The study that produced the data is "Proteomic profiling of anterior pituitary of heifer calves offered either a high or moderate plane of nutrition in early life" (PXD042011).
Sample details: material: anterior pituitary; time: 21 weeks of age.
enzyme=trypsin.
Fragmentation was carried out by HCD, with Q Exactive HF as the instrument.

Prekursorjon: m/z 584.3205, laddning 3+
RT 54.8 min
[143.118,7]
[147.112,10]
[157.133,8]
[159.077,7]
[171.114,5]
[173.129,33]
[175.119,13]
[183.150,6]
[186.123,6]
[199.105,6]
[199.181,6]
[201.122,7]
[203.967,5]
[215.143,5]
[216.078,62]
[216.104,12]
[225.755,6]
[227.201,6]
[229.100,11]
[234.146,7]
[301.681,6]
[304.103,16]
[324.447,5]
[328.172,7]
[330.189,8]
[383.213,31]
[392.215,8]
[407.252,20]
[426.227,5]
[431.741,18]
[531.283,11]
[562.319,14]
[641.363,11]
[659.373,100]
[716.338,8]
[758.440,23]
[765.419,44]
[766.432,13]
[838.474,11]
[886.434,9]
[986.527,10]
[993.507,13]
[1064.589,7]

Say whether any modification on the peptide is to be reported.
No, nothing to report.

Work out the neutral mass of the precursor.
The neutral mass is 1749.940 Da, from (m/z − 1.00728) × 3.

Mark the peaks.
- y1, 147.112
- y2, 234.146
- y4, 392.215
- y6, 562.319
- y7, 659.373
- y7(2+), 330.189
- y8, 758.440
- y10, 986.527
- b3, 407.252
- b6, 765.419
- b6(2+), 383.213
- b7(2+), 431.741
- b8, 993.507
- y7-18, 641.363
- int(GL-28), 143.118
- int(TG), 159.077
- int(GL), 171.114
- int(PM), 229.100
- int(PMV), 328.172

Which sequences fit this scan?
{"RIHLMNPMVPGLTGSK": 0.99}

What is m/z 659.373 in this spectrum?
m/z 659.373 is identified as y7, representing the last 7 residues (PGLTGSK), charge 1+.

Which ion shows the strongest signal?
The peak at m/z 659.373 belongs to y7, i.e. the last 7 residues (PGLTGSK), charge 1+.